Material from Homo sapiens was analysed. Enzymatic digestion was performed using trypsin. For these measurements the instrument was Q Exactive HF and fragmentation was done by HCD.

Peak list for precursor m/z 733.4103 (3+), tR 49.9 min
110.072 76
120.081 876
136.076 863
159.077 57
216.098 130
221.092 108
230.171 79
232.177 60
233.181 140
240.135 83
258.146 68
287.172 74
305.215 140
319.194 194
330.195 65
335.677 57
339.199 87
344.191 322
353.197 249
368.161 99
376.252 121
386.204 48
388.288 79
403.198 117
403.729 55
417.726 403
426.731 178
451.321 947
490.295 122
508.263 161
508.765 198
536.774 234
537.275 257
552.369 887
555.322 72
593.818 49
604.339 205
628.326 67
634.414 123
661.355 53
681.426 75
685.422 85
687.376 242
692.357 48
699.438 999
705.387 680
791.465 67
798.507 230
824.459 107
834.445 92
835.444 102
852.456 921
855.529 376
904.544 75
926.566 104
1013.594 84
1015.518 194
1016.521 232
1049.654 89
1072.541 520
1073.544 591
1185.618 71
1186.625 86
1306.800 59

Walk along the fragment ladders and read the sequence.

Since the precursor at m/z 733.4103 has charge 3+, its neutral mass is 2197.209 Da.

The y ladder begins at 19.018 (water plus a proton) and is read from the C-terminus:
y1 451.321: +432.303 = K(+304.21)
y2 552.369: +101.048 = T
y3 699.438: +147.069 = F
y4 798.507: +99.069 = V
y5 855.529: +57.022 = G
y6 926.566: +71.037 = A
y7 1013.594: +87.028 = S
Step from the last y ion to MH+: 1184.62 = residues not identified by this step

b series read N-terminus first; origin at a proton (1.007):
b1 376.252: +375.245 = A with the terminal +304.21
b2 490.295: +114.043 = N
b3 604.339: +114.044 = N
b4 705.387: +101.048 = T
b5 852.456: +147.069 = F
b6 1015.518: +163.062 = Y
b7 1072.541: +57.023 = G
b8 1185.618: +113.077 = L/I

The peptide that matches is [TMTpro]-ANNTFYGLSAGVFTK[TMTpro], with a calculated mass of 2197.203 Da. Note that the steps do not separate L from I.

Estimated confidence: 99%
Interpreted peaks:
immonium F: 120.081
immonium Y: 136.076
internal-SA: 159.077
internal-NT: 216.098
internal-YG: 221.092
internal-GLS-H2O: 240.135
internal-GLS: 258.146
intact tag: 305.215
internal-FYG: 368.161
b1: 376.252
y1: 451.321
b2: 490.295
y2: 552.369
b3: 604.339
y3-H2O: 681.426
b4-H2O: 687.376
y3: 699.438
b4: 705.387
y4: 798.507
a5: 824.459
b5-H2O: 834.445
b5: 852.456
y5: 855.529
y6: 926.566
y7: 1013.594
b6: 1015.518
b6 iso1: 1016.521
b7: 1072.541
b7 iso1: 1073.544
b8: 1185.618
b8 iso1: 1186.625